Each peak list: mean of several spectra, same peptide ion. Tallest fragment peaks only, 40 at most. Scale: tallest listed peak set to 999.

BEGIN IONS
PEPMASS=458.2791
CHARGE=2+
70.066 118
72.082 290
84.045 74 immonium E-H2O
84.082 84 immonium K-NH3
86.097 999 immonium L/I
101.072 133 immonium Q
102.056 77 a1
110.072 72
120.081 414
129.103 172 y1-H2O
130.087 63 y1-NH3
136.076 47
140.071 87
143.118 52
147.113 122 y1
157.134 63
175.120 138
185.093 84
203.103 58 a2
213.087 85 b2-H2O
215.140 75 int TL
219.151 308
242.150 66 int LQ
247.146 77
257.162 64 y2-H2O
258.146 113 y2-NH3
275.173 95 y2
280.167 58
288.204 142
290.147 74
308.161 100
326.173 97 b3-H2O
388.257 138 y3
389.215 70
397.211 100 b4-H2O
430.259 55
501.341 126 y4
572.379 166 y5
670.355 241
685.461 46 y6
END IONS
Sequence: ETLALLQK, probability 99%
Chemical formula: C41H74N10O13 | Theoretical neutral mass: 914.5437 Da | Intensity explained: 54% | Bonds covered: 6 of 7 | Protein: UvrABC system protein C (uvrC, P0A8G0) | Residues: 140-147 | Order not fixed by the main ion series: E1-T2

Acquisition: Taxonomy: Escherichia coli. Frag. method: HCD.